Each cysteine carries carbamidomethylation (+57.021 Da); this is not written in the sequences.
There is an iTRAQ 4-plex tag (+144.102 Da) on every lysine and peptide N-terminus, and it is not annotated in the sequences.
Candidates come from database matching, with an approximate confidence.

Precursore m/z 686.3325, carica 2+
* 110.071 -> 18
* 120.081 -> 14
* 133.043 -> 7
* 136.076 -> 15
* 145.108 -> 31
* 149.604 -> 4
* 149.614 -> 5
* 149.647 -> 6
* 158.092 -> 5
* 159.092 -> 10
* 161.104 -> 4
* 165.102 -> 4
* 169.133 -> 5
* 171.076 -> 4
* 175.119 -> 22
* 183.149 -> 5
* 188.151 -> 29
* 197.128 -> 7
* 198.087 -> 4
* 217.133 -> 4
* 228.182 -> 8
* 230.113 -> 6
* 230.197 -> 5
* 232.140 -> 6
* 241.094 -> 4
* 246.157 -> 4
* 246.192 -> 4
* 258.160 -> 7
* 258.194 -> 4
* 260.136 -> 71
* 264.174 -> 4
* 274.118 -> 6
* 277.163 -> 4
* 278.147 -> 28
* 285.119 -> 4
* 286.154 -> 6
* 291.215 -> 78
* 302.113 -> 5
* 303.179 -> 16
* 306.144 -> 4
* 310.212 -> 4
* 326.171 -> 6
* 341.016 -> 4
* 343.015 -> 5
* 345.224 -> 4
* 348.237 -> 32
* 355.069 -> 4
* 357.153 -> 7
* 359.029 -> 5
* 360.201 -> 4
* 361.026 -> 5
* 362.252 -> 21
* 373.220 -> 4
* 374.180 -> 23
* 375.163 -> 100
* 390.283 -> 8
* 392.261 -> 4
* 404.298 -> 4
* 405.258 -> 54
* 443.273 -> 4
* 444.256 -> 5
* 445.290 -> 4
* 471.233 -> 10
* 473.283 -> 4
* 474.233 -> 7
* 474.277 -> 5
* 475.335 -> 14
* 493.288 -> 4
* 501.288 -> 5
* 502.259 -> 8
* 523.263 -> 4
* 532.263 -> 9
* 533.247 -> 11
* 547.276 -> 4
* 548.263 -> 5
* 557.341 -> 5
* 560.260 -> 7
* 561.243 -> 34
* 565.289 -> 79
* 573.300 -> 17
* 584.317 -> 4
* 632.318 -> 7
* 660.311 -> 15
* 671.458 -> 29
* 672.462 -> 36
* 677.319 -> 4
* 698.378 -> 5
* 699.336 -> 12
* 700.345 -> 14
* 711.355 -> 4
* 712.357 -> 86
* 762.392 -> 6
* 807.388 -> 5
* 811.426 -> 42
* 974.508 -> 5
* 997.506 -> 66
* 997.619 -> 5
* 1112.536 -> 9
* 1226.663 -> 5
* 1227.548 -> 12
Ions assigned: y1 +K 291.215 | y2 +G 348.237 | y3 +G 405.258 | y4 +C 565.289 | y5 +F 712.357 | y6 +V 811.426 | y7 +W 997.506 | y8 +N(deam) 1112.536 | b1 +D 260.136 | b2 +N(deam) 375.163 | b3 +W 561.243 | b4 +V 660.311 | y4-H2O 547.276 | y4-NH3 548.263 | b2-H2O 357.153 | a1 232.140 | a3 533.247 | a4 632.318 | internal WV-CO 258.160 | internal N(deam)W-CO 274.118 | internal WV 286.154 | internal N(deam)W 302.113 | F immonium 120.081 | C(cam) immonium 133.043 | W immonium 159.092 | cleaved tag 145.108
Potential peptides:
1. DN(deam)WVFCGGK (99%)
PTMs: deamidation on N2
Chemical formula: C56[13C]6H90N14[15N]2O17S
Error: -2.0 ppm
Backbone bonds with an ion: 8 of 8
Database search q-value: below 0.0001
Measured neutral mass: 1370.650 Da

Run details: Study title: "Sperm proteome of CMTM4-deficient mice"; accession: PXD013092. This one is from Mus musculus. Sample conditions: material: sperm; itraq mix: Cmtm4 knockout and wild type. Digestion protease: trypsin. The experiment used Q Exactive as its mass spectrometer.